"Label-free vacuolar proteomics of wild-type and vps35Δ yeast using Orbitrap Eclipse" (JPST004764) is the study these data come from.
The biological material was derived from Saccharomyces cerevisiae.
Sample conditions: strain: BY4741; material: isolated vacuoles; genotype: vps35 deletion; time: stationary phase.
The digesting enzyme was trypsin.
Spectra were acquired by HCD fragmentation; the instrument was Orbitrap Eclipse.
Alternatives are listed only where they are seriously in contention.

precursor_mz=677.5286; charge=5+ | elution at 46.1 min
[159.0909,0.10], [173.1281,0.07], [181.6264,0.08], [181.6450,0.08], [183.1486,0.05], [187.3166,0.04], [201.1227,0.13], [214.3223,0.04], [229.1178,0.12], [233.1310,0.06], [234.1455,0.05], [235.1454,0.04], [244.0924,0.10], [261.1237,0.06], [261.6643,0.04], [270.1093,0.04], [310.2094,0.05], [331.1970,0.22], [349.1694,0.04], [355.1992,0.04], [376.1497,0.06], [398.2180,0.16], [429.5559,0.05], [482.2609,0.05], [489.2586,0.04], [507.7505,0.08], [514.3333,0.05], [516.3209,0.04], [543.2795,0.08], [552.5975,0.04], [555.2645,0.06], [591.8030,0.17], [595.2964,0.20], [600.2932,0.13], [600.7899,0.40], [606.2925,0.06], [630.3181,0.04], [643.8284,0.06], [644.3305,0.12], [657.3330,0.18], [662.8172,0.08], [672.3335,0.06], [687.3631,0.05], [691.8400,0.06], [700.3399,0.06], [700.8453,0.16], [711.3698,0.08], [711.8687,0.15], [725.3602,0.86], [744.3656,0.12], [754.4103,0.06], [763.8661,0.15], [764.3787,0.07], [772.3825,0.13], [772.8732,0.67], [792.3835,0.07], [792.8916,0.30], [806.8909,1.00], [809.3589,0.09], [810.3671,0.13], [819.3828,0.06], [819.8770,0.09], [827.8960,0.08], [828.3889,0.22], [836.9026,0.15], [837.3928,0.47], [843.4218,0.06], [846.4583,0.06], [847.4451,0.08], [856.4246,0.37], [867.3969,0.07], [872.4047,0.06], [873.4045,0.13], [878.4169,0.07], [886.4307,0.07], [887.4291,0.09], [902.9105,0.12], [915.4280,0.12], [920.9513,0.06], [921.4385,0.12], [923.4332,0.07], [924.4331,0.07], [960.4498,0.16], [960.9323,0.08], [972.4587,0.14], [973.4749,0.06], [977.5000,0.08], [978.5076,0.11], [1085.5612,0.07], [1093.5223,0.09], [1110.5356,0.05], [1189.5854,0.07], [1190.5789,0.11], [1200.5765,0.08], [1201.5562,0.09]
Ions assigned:
ion	m/z
y_2	234.1455
y_3	331.1970
int(DPY)	376.1497
b_3	398.2180
b_11+++	429.5559
b_8++	489.2586
y_5	516.3209
b_10++	595.2964
y_11++	600.2932
b_11++	643.8284
y_13-NH3++	691.8400
y_13++	700.3399
b_12++	725.3602
y_7	754.4103
y_15-NH3++	763.8661
y_15++	772.3825
b_13++	806.8909
y_16-H2O++	827.8960
y_16-NH3++	828.3889
y_16++	836.9026
b_14++	856.4246
y_17++	886.4307
b_15++	920.9513
b_10	1189.5854
Top candidate: FLHITDIHPDPYYVEGSSIDAVC(cam)HTGKPSK (fairly high, 90%)
Elemental formula: C152H227N39O47S | Calculated mass: 3382.6292 Da | Backbone bonds with an ion: 14 of 29 | Protein match: Endopolyphosphatase (PPN1, Q04119) | Organism: Saccharomyces cerevisiae